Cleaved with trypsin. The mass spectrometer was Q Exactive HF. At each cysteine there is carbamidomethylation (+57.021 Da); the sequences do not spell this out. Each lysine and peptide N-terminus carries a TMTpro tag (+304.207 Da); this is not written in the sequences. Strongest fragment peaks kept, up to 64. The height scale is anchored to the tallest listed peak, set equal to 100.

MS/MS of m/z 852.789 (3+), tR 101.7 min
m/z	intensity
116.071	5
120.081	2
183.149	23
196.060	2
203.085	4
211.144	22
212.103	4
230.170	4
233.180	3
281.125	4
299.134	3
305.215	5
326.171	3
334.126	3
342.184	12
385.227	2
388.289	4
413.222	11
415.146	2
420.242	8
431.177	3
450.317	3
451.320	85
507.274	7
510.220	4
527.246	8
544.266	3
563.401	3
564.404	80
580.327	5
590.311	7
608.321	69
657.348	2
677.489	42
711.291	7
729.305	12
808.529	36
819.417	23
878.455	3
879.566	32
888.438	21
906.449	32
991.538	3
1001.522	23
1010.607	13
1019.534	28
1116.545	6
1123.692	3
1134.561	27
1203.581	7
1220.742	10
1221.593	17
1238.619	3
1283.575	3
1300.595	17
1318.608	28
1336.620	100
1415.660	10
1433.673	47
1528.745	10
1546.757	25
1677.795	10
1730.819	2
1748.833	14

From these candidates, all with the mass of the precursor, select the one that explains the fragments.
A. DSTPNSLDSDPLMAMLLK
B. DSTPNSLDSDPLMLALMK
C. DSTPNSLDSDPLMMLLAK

A, i.e. DSTPNSLDSDPLMAMLLK. How many b and y ions does each candidate match? 21 for A, 17 for B and 17 for C.

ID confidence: 99%
Fragment ions:
- 183.149: PL-CO internal
- 203.085: MA internal
- 211.144: PL internal
- 212.103: PN internal
- 281.125: PNS-H2O internal
- 299.134: PNS internal
- 305.215: whole tag
- 326.171: DPL internal
- 334.126: MAM internal
- 342.184: PLM internal
- 413.222: PLMA internal
- 415.146: DSDP internal
- 420.242: b1
- 431.177: LDSD internal
- 451.320: y1
- 507.274: b2
- 527.246: PNSLD internal
- 544.266: PLMAM internal
- 564.404: y2
- 580.327: a3
- 590.311: b3-H2O
- 608.321: b3
- 657.348: PLMAML internal
- 677.489: y3
- 808.529: y4
- 819.417: b5
- 878.455: a6
- 879.566: y5
- 888.438: b6-H2O
- 906.449: b6
- 991.538: a7
- 1001.522: b7-H2O
- 1010.607: y6
- 1019.534: b7
- 1116.545: b8-H2O
- 1123.692: y7
- 1134.561: b8
- 1203.581: b9-H2O
- 1220.742: y8
- 1221.593: b9
- 1318.608: b10-H2O
- 1336.620: b10
- 1415.660: b11-H2O
- 1433.673: b11
- 1528.745: b12-H2O
- 1546.757: b12
- 1677.795: b13
- 1730.819: b14-H2O
- 1748.833: b14